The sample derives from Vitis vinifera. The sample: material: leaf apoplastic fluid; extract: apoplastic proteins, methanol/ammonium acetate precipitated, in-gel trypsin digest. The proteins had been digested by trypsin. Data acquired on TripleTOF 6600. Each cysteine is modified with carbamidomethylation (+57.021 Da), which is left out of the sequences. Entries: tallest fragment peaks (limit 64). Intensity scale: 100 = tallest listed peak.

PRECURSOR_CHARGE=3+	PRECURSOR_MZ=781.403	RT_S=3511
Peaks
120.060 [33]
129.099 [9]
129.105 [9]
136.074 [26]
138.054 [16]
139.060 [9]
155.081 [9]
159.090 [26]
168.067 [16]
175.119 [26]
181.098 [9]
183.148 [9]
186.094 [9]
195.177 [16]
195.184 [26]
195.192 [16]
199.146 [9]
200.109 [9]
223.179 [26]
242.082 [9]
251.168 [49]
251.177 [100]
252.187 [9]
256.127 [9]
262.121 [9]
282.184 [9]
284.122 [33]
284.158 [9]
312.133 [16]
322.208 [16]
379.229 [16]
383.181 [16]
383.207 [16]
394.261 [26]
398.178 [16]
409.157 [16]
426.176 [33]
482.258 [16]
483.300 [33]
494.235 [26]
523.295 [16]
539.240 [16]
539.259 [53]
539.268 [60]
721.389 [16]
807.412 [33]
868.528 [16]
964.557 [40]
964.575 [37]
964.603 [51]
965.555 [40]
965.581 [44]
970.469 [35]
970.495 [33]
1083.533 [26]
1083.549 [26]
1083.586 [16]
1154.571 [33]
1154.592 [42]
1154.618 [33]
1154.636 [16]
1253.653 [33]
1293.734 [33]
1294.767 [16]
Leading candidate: (+26)-NGNNLPAPGEVVALYNQYNIR
Match probability: 40%
Not ruled out: none found
Neutral mass: 2341.187 Da
Matched peaks: y(1) (175.119), y(6) (807.412), y(7) (970.469), y(8) (1083.549), y(9) (1154.592), y(10) (1253.653), b(3) (312.133), b(4) (426.176), b(5) (539.259), b(4)-NH3 (409.157), a(4) (398.178), int(LPA) (282.184), int(PGE) (284.122), int(LPAP) (379.229), int(PGEVV) (482.258), Imm-Y (136.074)